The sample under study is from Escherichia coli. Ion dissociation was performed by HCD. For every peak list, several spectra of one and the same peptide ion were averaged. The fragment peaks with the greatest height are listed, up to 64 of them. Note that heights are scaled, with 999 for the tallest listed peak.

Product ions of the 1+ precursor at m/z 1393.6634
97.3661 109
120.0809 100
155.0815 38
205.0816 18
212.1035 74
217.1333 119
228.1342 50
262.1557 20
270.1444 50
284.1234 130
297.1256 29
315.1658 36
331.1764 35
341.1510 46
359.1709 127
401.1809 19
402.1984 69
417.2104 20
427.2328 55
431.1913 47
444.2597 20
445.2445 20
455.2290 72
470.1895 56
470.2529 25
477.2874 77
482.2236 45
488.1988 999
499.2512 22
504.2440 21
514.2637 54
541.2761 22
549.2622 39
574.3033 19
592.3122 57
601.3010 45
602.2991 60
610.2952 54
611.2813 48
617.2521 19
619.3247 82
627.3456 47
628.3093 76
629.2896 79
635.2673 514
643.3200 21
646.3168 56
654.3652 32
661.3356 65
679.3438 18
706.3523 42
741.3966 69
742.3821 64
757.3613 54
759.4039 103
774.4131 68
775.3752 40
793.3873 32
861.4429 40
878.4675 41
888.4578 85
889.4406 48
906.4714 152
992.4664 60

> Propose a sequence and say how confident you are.
SSINPFLFPGEGE, probability 99%

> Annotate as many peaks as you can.
120.0809: F immonium; 155.0815: PG internal; 205.0816: y2; 212.1035: NP internal; 228.1342: IN internal; 284.1234: PGE internal; 315.1658: SIN internal; 341.1510: PGEG internal; 359.1709: NPF internal; 402.1984: b4; 431.1913: FPGE internal; 488.1988: y5; 499.2512: b5; 617.2521: y6-H2O; 628.3093: b6-H2O; 629.2896: b6-NH3; 635.2673: y6; 646.3168: b6; 741.3966: b7-H2O; 742.3821: b7-NH3; 759.4039: b7; 878.4675: a8; 888.4578: b8-H2O; 889.4406: b8-NH3; 906.4714: b8; 992.4664: y9